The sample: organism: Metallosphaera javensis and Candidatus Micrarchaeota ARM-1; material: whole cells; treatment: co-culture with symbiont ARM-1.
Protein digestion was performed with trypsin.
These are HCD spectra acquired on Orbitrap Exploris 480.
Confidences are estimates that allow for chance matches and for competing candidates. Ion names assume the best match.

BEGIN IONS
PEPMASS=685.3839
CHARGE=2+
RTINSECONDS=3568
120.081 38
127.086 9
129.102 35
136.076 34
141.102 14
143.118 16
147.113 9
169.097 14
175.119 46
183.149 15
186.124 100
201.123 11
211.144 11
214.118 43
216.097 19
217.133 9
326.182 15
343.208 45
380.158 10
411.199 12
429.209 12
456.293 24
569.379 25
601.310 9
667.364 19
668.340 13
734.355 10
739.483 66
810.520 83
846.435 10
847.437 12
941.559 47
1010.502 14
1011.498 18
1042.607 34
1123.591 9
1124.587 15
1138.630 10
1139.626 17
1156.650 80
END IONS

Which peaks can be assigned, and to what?
  141.102 int. PA-CO
  169.097 int. PA
  175.119 y1
  183.149 int. LP-CO
  186.124 a2
  211.144 int. LP
  214.118 b2
  216.097 int. NT
  326.182 y3-NH3
  343.208 y3
  411.199 b4-H2O
  429.209 b4
  456.293 y4
  569.379 y5
  739.483 y7
  810.520 y8
  941.559 y9
  1042.607 y10
  1138.630 y11-H2O
  1139.626 y11-NH3
  1156.650 y11

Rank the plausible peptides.
NVNTMAGLLLPAR, 99%